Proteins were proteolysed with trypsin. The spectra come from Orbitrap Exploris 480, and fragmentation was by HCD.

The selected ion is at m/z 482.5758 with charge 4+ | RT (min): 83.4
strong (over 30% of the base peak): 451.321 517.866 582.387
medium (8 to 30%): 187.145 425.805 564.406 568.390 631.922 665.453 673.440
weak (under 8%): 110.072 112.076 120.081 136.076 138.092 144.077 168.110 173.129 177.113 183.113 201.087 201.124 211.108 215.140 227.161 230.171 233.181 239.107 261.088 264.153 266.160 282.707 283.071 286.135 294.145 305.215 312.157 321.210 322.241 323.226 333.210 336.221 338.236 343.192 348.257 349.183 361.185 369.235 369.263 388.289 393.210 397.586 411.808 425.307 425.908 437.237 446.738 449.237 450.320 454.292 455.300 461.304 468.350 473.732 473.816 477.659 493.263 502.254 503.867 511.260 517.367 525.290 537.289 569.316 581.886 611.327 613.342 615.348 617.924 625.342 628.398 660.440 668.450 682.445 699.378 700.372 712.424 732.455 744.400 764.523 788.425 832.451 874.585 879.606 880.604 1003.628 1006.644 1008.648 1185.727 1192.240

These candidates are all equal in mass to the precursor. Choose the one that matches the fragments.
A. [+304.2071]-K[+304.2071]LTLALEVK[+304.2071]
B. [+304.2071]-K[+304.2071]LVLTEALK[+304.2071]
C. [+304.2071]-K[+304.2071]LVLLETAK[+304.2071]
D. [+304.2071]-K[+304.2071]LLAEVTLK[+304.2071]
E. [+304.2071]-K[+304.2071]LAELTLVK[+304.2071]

Option D: [+304.2071]-K[+304.2071]LLAEVTLK[+304.2071].

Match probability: 99%
Explained peaks:
173.129  int VT-CO
183.113  int VT-H2O
187.145  int TL-CO
201.087  int AE
201.124  int VT
215.140  int TL
282.707  y2++
305.215  tag ion
369.263  b1++
425.805  b2++
451.321  y1
517.866  b4++
564.406  y2
582.387  b5++
631.922  b6++
665.453  y3
673.440  b7-H2O++
682.445  b7++
764.523  y4